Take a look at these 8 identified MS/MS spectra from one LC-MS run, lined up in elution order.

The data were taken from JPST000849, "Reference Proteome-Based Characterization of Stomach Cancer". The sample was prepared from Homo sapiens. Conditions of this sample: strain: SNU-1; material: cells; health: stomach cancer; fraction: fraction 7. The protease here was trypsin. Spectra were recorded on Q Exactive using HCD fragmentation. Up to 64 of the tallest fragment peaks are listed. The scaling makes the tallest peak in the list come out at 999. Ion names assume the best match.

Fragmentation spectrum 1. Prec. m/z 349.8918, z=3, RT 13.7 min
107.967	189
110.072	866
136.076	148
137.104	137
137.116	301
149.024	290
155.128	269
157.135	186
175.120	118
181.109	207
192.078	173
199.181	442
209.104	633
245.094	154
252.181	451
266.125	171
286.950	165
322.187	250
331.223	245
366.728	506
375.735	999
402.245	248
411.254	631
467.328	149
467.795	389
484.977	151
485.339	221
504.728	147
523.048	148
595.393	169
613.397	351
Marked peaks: y1 (155.128), y2 (252.181), y3++ (175.120), y4 (485.339), y5 (613.397), y6++ (375.735), y7++ (411.254), y8++ (467.795), y1-H2O (137.116), y3-H2O (331.223), a2 (199.181), internal AH-CO (181.109), internal AH (209.104), internal HQ (266.125), internal LAH (322.187), immonium H (110.072)
Match: LLAHQK[+8.0142]PPK[+8.0142]
Confidence in the match: very high, 99%
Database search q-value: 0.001; Protein: ATP-dependent 6-phosphofructokinase, liver type (PFKL, P17858); Protein's organism: Homo sapiens; Order taken from the database: none

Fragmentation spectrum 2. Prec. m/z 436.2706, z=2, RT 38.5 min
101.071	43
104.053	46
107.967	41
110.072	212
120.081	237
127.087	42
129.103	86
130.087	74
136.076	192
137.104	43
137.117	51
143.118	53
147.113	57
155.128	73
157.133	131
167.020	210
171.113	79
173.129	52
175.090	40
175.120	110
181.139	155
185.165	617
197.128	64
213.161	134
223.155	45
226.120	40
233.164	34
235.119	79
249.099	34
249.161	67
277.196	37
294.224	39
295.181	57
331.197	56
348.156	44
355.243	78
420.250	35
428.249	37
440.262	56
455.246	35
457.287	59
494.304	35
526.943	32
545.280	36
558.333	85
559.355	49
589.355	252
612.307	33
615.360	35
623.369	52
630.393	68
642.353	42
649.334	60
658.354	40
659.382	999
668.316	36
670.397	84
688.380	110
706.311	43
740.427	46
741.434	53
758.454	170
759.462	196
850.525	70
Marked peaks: y1 (181.139), y2 (294.224), y3 (457.287), y4 (558.333), y5 (659.382), y6 (758.454), b2 (213.161), y2-NH3 (277.196), y3-NH3 (440.262), y5-NH3 (642.353), y6-NH3 (741.434), a2 (185.165), immonium Y (136.076)
Match: IVTTYIR[+6.0201]
Confidence in the match: very high, 99%
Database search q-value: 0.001; Protein: Dynamin-2 (DNM2, P50570); Protein's organism: Homo sapiens; Order taken from the database: none

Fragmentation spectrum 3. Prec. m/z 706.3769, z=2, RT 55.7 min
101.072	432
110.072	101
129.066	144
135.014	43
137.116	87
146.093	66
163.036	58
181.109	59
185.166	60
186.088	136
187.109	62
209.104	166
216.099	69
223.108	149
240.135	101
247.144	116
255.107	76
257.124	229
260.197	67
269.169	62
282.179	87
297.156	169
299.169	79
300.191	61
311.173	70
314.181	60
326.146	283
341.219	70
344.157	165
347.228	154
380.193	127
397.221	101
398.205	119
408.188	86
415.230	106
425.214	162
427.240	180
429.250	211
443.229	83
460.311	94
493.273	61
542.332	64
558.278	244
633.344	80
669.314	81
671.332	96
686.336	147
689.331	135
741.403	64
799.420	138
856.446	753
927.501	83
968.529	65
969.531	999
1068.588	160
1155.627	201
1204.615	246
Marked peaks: y2 (269.169), y4 (427.240), y5 (558.278), y6 (686.336), y7 (799.420), y8 (856.446), y9 (969.531), y10 (1068.588), y11 (1155.627), b2 (129.066), b3 (257.124), b4 (344.157), b5 (443.229), y1-H2O (137.116), y6-NH3 (669.314), y12-H2O++ (633.344), b4-H2O (326.146), b5-H2O (425.214), a2 (101.072), a5 (415.230), internal GQ (186.088), internal SV (187.109), internal QS (216.099), internal SVI-H2O (282.179), internal GLQ (299.169), internal SVI (300.191)
Match: AGQSVIGLQMGTNK[+8.0142]
Confidence in the match: very high, 99%
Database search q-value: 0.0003; Protein: Calponin-3 (CNN3, Q15417); Protein's organism: Homo sapiens; Order taken from the database: A1-G2, G11-T12, N13-K14

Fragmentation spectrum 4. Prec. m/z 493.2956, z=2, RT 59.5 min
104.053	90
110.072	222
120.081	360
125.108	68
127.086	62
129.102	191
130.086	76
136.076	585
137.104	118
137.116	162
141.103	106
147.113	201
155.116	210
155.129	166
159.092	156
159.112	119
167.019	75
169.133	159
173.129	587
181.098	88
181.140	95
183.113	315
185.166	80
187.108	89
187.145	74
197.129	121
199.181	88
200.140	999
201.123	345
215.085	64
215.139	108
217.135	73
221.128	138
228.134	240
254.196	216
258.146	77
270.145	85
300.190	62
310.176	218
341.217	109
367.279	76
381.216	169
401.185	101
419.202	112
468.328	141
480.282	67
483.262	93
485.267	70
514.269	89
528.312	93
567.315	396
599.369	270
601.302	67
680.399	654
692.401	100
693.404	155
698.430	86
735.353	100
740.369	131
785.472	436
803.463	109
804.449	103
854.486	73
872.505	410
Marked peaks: y1 (155.129), y2 (254.196), y3 (367.279), y4 (468.328), y5 (599.369), y5++ (300.190), y6 (698.430), y7 (785.472), y8 (872.505), b2 (201.123), y1-H2O (137.116), y8-H2O (854.486), b2-H2O (183.113), b3-H2O (270.145), b6-H2O (601.302), a2 (173.129), immonium M (104.053)
Match: LSSVMTIVK[+8.0142]
Confidence in the match: very high, 99%
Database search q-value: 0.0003; Protein: rRNA methyltransferase 3, mitochondrial (MRM3, Q9HC36); Protein's organism: Homo sapiens; Order taken from the database: none

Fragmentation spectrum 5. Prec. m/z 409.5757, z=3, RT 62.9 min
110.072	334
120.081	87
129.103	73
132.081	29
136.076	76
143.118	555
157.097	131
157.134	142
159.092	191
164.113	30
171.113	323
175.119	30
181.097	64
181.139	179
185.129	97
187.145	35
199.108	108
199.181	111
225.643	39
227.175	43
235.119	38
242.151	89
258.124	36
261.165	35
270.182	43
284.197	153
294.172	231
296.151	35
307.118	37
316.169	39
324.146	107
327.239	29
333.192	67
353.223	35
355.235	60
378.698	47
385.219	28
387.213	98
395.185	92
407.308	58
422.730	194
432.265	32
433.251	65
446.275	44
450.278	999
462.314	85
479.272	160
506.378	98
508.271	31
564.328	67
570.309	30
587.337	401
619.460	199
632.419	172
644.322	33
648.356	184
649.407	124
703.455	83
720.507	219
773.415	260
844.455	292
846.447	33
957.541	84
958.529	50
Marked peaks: y1 (181.139), y3 (353.223), y4 (450.278), y4++ (225.643), y5 (587.337), y5++ (294.172), y6 (773.415), y6++ (387.213), y7 (844.455), y7++ (422.730), y8 (957.541), y8++ (479.272), y10++ (564.328), b2 (157.097), b3 (270.182), y1-NH3 (164.113), y4-H2O (432.265), y4-NH3 (433.251), y5-NH3 (570.309), y6-NH3++ (378.698), a2 (129.103), internal GI-CO (143.118), internal IA-CO (157.134), internal GI (171.113), internal PT-H2O (181.097), internal IA (185.129), internal PT (199.108), internal II-CO (199.181), internal II (227.175), internal HP (235.119), internal AW (258.124), internal GII (284.197), internal WH-CO (296.151), internal WH (324.146), internal GIIA (355.235), internal AWH (395.185), internal IAWH (508.271), immonium H (110.072), immonium W (159.092)
Match: VGIIAWHPTAR[+6.0201]
Confidence in the match: very high, 99%
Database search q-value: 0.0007; Protein: Coronin-1B (CORO1B, Q9BR76); Protein's organism: Homo sapiens; Order taken from the database: T9-A10

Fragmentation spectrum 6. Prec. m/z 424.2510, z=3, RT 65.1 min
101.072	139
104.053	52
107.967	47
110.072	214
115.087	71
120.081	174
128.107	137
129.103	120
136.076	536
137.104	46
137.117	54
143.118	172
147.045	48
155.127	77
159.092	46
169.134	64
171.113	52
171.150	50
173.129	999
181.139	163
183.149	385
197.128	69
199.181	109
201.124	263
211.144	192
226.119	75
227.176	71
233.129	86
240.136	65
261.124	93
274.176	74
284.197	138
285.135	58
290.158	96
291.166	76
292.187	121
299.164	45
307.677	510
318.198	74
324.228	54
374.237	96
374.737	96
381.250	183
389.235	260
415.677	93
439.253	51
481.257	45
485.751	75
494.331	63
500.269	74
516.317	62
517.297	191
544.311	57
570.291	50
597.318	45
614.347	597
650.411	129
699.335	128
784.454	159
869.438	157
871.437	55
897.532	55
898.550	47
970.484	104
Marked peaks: y1 (181.139), y2 (318.198), y3 (389.235), y4 (517.297), y5 (614.347), y5++ (307.677), y7 (784.454), y8 (897.532), b2 (261.124), b5 (544.311), y4-NH3 (500.269), y5-NH3 (597.318), y5-NH3++ (299.164), a2 (233.129), a5 (516.317), internal ILG (284.197), internal PIL (324.228), internal PILG (381.250), internal PILGI (494.331), immonium Q (101.072), immonium H (110.072), immonium Y (136.076)
Match: YPILGIPQAHR[+6.0201]
Confidence in the match: very high, 99%
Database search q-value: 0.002; Protein: Mitotic interactor and substrate of PLK1 (MISP, Q8IVT2); Protein's organism: Homo sapiens; Order taken from the database: Y1-P2

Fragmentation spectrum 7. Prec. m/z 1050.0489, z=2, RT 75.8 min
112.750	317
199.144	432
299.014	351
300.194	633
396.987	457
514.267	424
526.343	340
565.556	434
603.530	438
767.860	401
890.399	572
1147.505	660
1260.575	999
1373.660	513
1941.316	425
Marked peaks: y6 (514.267), y10 (890.399), y12 (1147.505), y13 (1260.575), y14 (1373.660), b2 (199.144), b3 (300.194)
Match: VVTLQGQIIEQSGTMTGGGSK[+8.0142]
Confidence in the match: high, 90%
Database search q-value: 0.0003; Protein: Structural maintenance of chromosomes protein 4 (SMC4, Q9NTJ3); Protein's organism: Homo sapiens; Order taken from the database: L4-Q7, E10-Q11, S12-M15, T16-K21

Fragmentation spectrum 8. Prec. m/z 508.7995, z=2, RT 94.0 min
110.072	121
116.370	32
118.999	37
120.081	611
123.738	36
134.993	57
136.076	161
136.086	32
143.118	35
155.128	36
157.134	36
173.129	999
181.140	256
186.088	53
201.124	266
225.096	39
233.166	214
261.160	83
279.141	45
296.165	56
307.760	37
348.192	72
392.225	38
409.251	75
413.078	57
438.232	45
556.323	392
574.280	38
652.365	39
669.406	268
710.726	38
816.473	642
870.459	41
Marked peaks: y1 (181.140), y2 (296.165), y3 (409.251), y4 (556.323), y5 (669.406), y6 (816.473), b2 (201.124), b3 (348.192), y2-NH3 (279.141), y3-NH3 (392.225), a2 (173.129), internal IF-CO (233.166), internal IF (261.160), immonium F (120.081)
Match: SIFLFLDR[+6.0201]
Confidence in the match: very high, 99%
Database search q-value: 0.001; Order taken from the database: S1-I2